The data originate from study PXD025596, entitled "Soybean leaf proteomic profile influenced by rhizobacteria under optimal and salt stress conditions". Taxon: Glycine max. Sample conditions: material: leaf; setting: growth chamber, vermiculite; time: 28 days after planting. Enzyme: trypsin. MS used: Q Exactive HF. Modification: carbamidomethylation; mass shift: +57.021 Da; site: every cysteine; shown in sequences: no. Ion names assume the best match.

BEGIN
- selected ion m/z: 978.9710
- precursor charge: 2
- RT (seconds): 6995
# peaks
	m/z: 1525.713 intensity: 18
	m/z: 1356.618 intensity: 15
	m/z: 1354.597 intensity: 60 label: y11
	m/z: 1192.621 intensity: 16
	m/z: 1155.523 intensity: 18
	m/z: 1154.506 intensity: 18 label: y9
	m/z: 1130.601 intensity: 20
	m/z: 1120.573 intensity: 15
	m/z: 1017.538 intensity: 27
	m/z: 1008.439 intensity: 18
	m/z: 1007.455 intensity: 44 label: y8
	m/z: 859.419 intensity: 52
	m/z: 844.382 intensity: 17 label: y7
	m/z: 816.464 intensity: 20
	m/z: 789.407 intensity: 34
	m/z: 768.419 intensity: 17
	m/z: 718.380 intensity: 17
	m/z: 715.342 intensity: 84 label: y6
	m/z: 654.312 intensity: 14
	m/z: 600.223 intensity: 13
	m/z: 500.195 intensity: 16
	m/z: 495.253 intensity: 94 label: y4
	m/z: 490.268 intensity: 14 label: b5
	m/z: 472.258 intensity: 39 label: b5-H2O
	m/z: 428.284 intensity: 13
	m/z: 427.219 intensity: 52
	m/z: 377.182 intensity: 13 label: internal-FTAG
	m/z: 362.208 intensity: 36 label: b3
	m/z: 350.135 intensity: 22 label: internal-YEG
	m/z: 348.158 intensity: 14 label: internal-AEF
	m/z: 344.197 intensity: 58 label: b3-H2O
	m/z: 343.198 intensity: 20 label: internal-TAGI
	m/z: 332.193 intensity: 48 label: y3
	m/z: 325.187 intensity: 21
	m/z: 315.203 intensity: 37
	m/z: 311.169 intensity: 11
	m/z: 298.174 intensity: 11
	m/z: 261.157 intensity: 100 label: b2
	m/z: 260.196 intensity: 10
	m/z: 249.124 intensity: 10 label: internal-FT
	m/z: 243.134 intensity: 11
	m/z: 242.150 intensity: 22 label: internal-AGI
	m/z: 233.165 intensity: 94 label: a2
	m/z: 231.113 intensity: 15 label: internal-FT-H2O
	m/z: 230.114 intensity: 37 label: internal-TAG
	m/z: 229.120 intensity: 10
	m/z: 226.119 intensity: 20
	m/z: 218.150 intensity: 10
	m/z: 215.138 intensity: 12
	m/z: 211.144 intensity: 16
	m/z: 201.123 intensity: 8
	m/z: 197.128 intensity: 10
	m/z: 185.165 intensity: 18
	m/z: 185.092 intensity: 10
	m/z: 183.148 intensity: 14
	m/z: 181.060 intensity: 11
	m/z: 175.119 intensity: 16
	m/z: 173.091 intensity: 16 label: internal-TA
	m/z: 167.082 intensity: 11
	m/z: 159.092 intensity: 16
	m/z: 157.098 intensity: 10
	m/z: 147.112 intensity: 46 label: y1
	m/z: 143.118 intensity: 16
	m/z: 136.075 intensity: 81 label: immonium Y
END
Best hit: LFTAGIAEFYEGYYANK, probability 99%
Modified residues: none; Error: -1.6 ppm; Share of listed intensity explained: 59%; Backbone bonds with an ion: 11 of 16; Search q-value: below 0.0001; Observed mass: 1955.927 Da